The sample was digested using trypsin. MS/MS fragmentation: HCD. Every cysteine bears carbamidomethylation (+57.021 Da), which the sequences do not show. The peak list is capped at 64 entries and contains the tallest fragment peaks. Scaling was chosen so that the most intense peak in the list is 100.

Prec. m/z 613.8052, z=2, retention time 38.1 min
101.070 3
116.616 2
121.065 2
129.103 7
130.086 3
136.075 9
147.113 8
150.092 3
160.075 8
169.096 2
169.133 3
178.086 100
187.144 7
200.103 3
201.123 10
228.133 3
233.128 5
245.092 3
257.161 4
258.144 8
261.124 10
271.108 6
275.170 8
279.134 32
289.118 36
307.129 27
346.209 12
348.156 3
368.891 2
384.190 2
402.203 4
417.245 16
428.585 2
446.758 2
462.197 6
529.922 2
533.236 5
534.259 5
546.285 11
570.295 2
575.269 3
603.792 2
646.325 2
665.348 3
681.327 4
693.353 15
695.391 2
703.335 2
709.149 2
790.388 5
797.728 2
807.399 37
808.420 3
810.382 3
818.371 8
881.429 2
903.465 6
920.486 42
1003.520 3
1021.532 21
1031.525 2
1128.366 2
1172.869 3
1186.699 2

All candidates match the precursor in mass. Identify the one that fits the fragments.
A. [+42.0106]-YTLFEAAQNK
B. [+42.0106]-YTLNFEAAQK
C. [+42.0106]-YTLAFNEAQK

B
Matched b and y ions per candidate: 5 for A, 13 for B and 7 for C.

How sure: firm, 99%
Peak labels:
101.070 immonium Q
129.103 y1-H2O
130.086 y1-NH3
136.075 immonium Y
147.113 y1
178.086 a1
200.103 int(AQ)
228.133 int(LN)
257.161 y2-H2O
258.144 y2-NH3
275.170 y2
279.134 a2
289.118 b2-H2O
307.129 b2
346.209 y3
348.156 int(FEA)
402.203 b3-H2O
417.245 y4
462.197 int(NFEA)
534.259 b4
546.285 y5
681.327 b5
693.353 y6
790.388 y7-NH3
807.399 y7
810.382 b6
903.465 y8-NH3
920.486 y8
1003.520 y9-H2O
1021.532 y9